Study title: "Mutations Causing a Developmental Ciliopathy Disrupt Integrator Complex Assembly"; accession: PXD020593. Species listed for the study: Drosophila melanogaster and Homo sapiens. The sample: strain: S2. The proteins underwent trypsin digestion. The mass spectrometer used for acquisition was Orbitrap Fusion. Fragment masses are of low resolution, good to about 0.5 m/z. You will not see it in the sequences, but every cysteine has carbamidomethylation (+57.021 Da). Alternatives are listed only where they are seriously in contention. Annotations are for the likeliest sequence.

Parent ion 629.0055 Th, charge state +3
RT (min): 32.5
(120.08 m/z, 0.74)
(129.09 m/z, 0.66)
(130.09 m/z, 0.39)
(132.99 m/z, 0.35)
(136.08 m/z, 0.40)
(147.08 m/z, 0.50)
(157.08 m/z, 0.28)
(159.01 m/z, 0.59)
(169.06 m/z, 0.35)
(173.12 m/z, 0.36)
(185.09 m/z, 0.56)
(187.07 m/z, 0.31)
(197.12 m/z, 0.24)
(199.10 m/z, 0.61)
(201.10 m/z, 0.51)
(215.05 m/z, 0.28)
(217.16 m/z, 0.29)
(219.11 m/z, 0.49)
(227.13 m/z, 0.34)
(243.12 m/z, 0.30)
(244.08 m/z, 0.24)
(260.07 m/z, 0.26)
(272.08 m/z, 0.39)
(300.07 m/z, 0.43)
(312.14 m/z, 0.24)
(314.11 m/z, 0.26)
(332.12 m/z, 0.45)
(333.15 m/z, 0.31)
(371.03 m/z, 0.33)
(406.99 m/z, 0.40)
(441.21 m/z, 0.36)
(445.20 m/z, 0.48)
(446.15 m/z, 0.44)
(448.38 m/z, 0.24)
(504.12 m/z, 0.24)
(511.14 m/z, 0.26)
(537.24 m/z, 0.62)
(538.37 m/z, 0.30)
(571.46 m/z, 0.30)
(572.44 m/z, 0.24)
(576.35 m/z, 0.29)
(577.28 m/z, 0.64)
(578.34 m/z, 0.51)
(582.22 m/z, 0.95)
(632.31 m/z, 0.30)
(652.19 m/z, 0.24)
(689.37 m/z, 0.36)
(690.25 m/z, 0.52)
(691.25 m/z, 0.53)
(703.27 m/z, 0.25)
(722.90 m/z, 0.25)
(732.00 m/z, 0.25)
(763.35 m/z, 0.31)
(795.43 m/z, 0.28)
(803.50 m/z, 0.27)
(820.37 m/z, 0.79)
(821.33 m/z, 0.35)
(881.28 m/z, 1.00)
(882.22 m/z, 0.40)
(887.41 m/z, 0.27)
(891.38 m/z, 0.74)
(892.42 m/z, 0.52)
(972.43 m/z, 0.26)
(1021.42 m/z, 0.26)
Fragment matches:
* 120.08 = imm F
* 147.08 = y1
* 159.01 = imm W
* 243.12 = y2-NH3
* 260.07 = y2
* 441.21 = b8^2+
* 511.14 = b4
* 577.28 = y5
* 582.22 = b5
* 652.19 = y12^2+
* 763.35 = y6
* 820.37 = y7
* 821.33 = y7 M+1
* 881.28 = b8
* 882.22 = b8 M+1
* 891.38 = y8
* 892.42 = y8 M+1
Rank 1: HLLM(+15.99)APSDIAGWGIFLK, very high, 99%
Molecular formula: C89H137N21O22S | Error: -1.1 ppm | Share of listed intensity explained: 35% | Backbone bonds with an ion: 9 of 16 | Protein: Histone-lysine N-methyltransferase E(z) (E(z), P42124) | Precursor neutral mass: 1883.995 Da | Order not fixed by the main ion series: H1-M4, P6-D8, G13-F15